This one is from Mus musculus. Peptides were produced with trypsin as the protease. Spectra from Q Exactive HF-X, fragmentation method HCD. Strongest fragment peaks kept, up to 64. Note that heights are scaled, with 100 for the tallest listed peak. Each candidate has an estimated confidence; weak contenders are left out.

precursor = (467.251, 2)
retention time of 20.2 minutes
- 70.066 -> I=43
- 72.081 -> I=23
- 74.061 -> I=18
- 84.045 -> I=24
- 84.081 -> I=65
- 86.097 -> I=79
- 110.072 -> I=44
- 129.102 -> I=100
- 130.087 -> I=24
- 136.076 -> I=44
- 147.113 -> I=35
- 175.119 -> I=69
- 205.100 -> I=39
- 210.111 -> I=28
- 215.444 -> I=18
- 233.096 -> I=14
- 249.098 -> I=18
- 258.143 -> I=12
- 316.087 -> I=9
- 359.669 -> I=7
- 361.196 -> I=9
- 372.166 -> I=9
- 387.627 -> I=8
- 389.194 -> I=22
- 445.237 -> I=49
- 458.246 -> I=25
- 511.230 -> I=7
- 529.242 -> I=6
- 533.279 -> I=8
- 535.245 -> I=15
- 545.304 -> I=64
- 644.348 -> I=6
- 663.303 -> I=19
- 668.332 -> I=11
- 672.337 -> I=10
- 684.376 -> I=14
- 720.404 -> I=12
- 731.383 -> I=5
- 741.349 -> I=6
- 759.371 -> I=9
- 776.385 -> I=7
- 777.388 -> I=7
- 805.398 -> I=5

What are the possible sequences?
TMRPSVSR
Chance of being right: 85%

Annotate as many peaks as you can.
{"imm(P)": 70.066, "imm(V)": 72.081, "a1": 74.061, "y1": 175.119, "a2": 205.100, "b2": 233.096, "a3": 361.196, "b3-NH3": 372.166, "b3": 389.194, "parent-H2O²⁺": 458.246, "y5": 545.304, "a6": 644.348, "b6": 672.337, "y6-NH3": 684.376, "a7": 731.383, "b7": 759.371}

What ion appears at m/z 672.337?
The peak at m/z 672.337 is the ion b6, which here means the first 6 residues (TMRPSV), charge 1+.

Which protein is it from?
Kinesin-like protein KIF18B (Kif18b, Q6PFD6), residues 779 to 786.

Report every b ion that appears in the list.
b2, b3, b6 and b7.

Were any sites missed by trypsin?
Missed sites: 0.